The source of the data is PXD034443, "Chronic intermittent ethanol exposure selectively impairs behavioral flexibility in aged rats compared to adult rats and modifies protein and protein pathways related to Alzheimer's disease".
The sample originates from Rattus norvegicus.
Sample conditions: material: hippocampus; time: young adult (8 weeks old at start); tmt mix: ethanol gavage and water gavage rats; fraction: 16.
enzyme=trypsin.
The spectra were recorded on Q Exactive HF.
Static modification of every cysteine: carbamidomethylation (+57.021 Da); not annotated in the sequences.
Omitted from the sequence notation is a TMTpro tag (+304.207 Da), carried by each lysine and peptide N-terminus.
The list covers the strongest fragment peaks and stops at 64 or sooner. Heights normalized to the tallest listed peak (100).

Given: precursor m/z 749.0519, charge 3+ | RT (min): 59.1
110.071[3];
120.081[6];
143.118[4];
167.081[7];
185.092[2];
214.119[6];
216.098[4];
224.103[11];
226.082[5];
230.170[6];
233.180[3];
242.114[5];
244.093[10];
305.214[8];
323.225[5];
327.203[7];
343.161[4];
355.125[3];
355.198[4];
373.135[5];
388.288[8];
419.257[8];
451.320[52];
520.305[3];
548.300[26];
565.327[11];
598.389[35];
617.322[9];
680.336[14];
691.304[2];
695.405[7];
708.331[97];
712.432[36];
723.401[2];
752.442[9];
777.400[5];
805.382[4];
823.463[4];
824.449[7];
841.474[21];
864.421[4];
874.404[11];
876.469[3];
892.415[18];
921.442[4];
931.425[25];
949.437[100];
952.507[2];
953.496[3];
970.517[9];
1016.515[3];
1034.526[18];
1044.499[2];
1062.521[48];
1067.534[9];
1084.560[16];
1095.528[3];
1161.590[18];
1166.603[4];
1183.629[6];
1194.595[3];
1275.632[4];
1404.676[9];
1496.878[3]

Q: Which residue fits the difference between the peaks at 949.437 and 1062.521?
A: Gap 113.084: leucine or isoleucine (L/I), residue mass 113.084.

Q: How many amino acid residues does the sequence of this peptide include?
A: 14 residues in total.

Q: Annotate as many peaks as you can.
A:
120.081 imm(F)
167.081 internal-PS-H2O
185.092 internal-PS
214.119 internal-VN
216.098 internal-NE-CO
224.103 internal-PSG-H2O
226.082 internal-NE-H2O
242.114 internal-PSG
244.093 internal-NE
305.214 tag ion
327.203 internal-IVN
343.161 internal-VNE
355.125 internal-NEE-H2O
355.198 internal-PSGI
373.135 internal-NEE
419.257 b1
451.320 y1
520.305 a2
548.300 b2
598.389 y2
680.336 a3
691.304 b3-NH3
695.405 y3-NH3
708.331 b3
712.432 y3
805.382 b4
823.463 y4-H2O
824.449 y4-NH3
841.474 y4
864.421 a5
874.404 b5-H2O
892.415 b5
921.442 a6
931.425 b6-H2O
949.437 b6
952.507 y5-H2O
953.496 y5-NH3
970.517 y5
1034.526 a7
1062.521 b7
1067.534 y6-NH3
1084.560 y6
1161.590 b8
1166.603 y7-NH3
1183.629 y7
1275.632 b9
1404.676 b10

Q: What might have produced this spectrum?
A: NECPSGIVNEENFK
How sure: 0.99

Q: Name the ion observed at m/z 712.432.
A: The signal at m/z 712.432 is annotated y3: the last 3 residues (NFK), charge 1+.

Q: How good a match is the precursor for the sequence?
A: Calculation gives m/z 749.0520, hence an error of -0.1 ppm.

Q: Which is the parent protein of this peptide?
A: A-type potassium channel modulatory protein KCNIP2 (Kcnip2, Q9JM59), residues 116 to 129; the same sequence is also encoded elsewhere (other genes: 1).